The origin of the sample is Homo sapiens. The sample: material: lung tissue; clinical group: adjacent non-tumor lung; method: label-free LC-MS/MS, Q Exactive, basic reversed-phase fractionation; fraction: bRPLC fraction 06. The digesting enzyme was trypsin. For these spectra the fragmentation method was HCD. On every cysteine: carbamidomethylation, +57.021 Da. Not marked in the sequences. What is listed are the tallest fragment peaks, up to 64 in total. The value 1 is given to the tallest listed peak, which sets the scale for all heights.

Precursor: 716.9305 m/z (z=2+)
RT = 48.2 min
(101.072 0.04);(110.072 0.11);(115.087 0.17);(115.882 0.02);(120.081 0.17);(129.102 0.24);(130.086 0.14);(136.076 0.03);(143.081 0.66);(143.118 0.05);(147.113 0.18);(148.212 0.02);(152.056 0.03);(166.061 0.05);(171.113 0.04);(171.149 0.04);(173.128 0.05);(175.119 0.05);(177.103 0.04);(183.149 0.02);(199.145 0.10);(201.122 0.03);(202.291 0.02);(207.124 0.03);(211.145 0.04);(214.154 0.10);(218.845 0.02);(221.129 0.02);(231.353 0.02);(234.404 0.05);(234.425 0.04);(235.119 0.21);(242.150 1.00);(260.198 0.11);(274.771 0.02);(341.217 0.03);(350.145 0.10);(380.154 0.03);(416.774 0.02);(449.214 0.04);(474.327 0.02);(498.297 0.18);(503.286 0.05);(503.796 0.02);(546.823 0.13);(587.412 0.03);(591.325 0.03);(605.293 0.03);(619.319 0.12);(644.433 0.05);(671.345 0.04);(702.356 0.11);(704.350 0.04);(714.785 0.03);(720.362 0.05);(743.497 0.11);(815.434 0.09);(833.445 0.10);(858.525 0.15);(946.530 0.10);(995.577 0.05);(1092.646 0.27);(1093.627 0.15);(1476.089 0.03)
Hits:
1. [Carbamyl]-VVVPHDVGLTILK | firm, 99%
Molecular formula: C66H113N17O18
Calculated monoisotopic mass: 1431.8450 Da
Mass error: +1.0 ppm
Backbone bonds with an ion: 11 of 12
Organism: Homo sapiens
Neutral mass: 1431.846 Da
Annotation: y1+ (147.113); y2+ (260.198); y4+ (474.327); y5+ (587.412); y6+ (644.433); y7+ (743.497); y8+ (858.525); y9+ (995.577); y9++ (498.297); y10+ (1092.646); y10++ (546.823); b1+ (143.081); b2+ (242.150); b3+ (341.217); y1-H2O+ (129.102); y1-NH3+ (130.086); a1+ (115.087); a2+ (214.154); GL-CO internal (143.118); GL internal (171.113); VV-CO internal (171.149); VV internal (199.145); PH-CO internal (207.124); PH internal (235.119); PHD internal (350.145); VPHD internal (449.214); PHDVGL internal (619.319); immonium H (110.072)